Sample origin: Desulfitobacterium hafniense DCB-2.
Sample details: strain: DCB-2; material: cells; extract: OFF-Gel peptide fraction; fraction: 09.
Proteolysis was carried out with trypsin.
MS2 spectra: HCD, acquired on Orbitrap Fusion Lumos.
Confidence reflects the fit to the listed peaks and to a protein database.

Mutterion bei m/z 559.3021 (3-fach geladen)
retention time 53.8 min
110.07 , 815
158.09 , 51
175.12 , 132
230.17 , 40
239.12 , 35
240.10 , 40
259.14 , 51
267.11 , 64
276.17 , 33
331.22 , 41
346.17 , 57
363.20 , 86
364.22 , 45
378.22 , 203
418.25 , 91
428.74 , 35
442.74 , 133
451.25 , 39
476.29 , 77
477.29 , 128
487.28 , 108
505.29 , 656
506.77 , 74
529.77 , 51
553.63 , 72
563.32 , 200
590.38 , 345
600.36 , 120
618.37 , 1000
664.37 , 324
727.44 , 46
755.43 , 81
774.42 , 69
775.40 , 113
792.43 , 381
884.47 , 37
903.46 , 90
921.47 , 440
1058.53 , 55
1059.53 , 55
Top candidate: [TMT6plex]-TSSLHEQTSLSTR 0.99
Chemical formula: C66[13C]4H119N20[15N]O26
Calculated monoisotopic mass: 1674.8740 Da
Precursor error: +6.3 ppm
Explained intensity: 98%
Protein's organism: Desulfitobacterium hafniense
Observed mass: 1674.884 Da
Fragment ions: 175.12 -> y1, 276.17 -> y2, 363.20 -> y3, 476.29 -> y4, 563.32 -> y5, 664.37 -> y6, 792.43 -> y7, 921.47 -> y8, 1058.53 -> y9, 529.77 -> y9^2, 331.22 -> b1, 418.25 -> b2, 505.29 -> b3, 618.37 -> b4, 755.43 -> b5, 378.22 -> b5^2, 884.47 -> b6, 442.74 -> b6^2, 506.77 -> b7^2, 158.09 -> y1-17, 259.14 -> y2-17, 346.17 -> y3-17, 774.42 -> y7-18, 775.40 -> y7-17, 903.46 -> y8-18, 487.28 -> b3-18, 600.36 -> b4-18, 477.29 -> a3, 590.38 -> a4, 727.44 -> a5, 553.63 -> precursor-17^3, 239.12 -> int(HE-28), 267.11 -> int(HE), 110.07 -> immonium H, 230.17 -> cleaved tag, 1059.53 -> y9 M+1